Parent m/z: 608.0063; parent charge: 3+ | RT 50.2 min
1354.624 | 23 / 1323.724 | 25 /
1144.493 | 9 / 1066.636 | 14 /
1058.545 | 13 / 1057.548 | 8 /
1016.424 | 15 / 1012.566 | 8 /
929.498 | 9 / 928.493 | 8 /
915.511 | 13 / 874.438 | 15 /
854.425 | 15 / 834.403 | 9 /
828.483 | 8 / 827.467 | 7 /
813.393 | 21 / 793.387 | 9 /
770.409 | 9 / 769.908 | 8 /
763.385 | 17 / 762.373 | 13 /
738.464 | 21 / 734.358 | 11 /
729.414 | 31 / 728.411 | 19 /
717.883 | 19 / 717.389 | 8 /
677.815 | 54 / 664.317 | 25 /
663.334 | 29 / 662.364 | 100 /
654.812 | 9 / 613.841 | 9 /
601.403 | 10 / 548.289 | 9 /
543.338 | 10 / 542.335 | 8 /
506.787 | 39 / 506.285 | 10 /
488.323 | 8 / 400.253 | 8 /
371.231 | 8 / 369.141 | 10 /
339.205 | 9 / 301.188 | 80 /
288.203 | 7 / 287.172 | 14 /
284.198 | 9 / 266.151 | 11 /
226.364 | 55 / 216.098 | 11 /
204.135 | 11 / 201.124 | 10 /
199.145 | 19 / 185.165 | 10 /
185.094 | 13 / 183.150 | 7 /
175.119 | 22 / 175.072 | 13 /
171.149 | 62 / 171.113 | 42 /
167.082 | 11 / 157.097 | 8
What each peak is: 175.119 y1 +R; 288.203 y2 +L; 488.323 y4 +TV; 601.403 y5 +L; 738.464 y6 +H; 1066.636 y9 +NTL; 613.841 y10^2 +C(cam); 1323.724 y11 +P; 662.364 y11^2; 769.908 y13^2 +SQ; 171.113 b2 +AV; 284.198 b3 +L; 371.231 b4 +S; 717.389 y12-H2O^2; 717.883 y12-NH3^2; 770.409 y13^2 iso1
Proposed peptides:
1) AVLSQPC(cam)NTLHLTVLR [99%]
Mods: carbamidomethylation on C7
Chemical formula: C79H136N24O23S
Calculated monoisotopic mass: 1820.9931 Da
Precursor mass error: +2.2 ppm
Intensity explained: 28%
Backbone bonds with an ion: 11 of 15
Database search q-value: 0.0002
From protein: Ligand of Numb protein X 2 (LNX2, Q8N448)
Observed mass: 1820.997 Da

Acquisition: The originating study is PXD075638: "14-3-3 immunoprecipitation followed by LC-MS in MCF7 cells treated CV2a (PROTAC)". Species: Homo sapiens. The sample: strain: MCF7; material: cells; extract: pan-14-3-3 immunoprecipitation. Proteolysis: trypsin. How were the spectra acquired? On Orbitrap Exploris 480, using HCD.